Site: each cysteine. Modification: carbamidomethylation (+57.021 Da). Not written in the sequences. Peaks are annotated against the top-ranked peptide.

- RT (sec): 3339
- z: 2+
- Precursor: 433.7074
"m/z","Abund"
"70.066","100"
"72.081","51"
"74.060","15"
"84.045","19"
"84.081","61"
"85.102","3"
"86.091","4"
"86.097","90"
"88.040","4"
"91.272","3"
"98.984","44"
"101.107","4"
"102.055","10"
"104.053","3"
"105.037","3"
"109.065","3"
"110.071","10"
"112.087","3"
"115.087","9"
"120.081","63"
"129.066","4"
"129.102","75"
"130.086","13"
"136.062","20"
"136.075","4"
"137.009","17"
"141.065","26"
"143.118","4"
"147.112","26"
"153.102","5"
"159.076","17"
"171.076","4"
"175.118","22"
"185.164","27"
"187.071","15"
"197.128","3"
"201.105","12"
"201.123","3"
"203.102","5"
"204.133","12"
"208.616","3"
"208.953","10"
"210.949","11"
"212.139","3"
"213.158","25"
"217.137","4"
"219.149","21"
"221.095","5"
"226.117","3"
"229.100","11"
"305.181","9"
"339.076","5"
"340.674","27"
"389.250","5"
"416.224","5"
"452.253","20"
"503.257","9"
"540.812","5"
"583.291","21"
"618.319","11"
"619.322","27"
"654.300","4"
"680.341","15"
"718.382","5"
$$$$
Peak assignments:
  147.11 y(1)
  204.13 y(2)
  305.18 y(3)
  452.25 y(4)
  583.29 y(5)
  680.34 y(6)
  340.67 y(6)²⁺
  187.07 b(2)
  129.10 y(1)-H2O
  130.09 y(1)-NH3
  159.08 a(2)
  70.07 immonium P
  74.06 immonium T
  84.08 immonium K-NH3
  88.04 immonium D
  101.11 immonium K
  104.05 immonium M
  120.08 immonium F
Peptide: ADPMFTGK
Match confidence: firm, 99%
Elemental formula: C38H59N9O12S
Calculated monoisotopic mass: 865.4004 Da
Error: -0.2 ppm
Bond coverage: 6 of 7
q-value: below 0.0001
Protein: G protein-regulated inducer of neurite outgrowth 1 (GPRIN1, H9FPJ5)
Location: 177-184
Observed mass: 865.400 Da
Residues whose order the peaks leave open: A1-D2

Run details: Species listed for the study: Macaca mulatta and Rattus norvegicus. Recorded for this sample: material: dorsolateral prefrontal cortex; time: 28.6 years of age; age group: aged; extract: heat-stable fraction, total lysate (unenriched). Enzymatic digestion was performed using trypsin. Spectrometer: Q Exactive.